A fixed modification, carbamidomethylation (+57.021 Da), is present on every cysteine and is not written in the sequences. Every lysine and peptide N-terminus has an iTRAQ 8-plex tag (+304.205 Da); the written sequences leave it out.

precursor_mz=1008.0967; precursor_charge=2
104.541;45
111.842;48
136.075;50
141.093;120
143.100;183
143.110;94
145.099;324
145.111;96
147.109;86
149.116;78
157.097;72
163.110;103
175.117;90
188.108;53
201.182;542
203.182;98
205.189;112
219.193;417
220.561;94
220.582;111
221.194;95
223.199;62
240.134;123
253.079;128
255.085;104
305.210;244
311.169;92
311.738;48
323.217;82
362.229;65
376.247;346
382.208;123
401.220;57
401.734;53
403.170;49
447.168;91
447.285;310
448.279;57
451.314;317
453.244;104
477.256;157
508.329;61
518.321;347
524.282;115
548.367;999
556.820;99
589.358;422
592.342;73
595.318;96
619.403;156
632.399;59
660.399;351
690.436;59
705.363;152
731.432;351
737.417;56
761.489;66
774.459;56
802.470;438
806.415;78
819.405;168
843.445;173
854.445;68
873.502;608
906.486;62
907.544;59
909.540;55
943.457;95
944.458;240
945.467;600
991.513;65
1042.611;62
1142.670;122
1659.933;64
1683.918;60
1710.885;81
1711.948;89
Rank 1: AAAAAAAAPAAAAAAAPK (confidence 99%)
Modifications: only the fixed ones
Formula: C75[13C]14H151N25[15N]2O25
Calculated mass: 2014.1785 Da
Cleavages seen: 12 of 17
Protein: 60S acidic ribosomal protein P0 (C7M84_022653, A0A3R7T0I1)
Protein positions: 276-293
Neutral mass: 2014.179 Da
Order not fixed by the main ion series: P9-A14
Explained peaks:
  240.134 int. AAP
  305.210 whole tag
  311.169 int. AAAP
  376.247 b(1)
  382.208 int. PAAAA
  447.285 b(2)
  451.314 y(1)
  453.244 int. PAAAAA
  518.321 b(3)
  548.367 y(2)
  589.358 b(4)
  619.403 y(3)
  632.399 a(5)
  660.399 b(5)
  690.436 y(4)
  731.432 b(6)
  802.470 b(7)
  873.502 b(8)
  1142.670 y(10)

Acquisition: The sample was taken from Penaeus vannamei. Sample conditions: material: hepatopancreas; treatment: white spot syndrome virus infection; time: 12 h post infection. The digest was prepared with trypsin. Instrument = Q Exactive HF.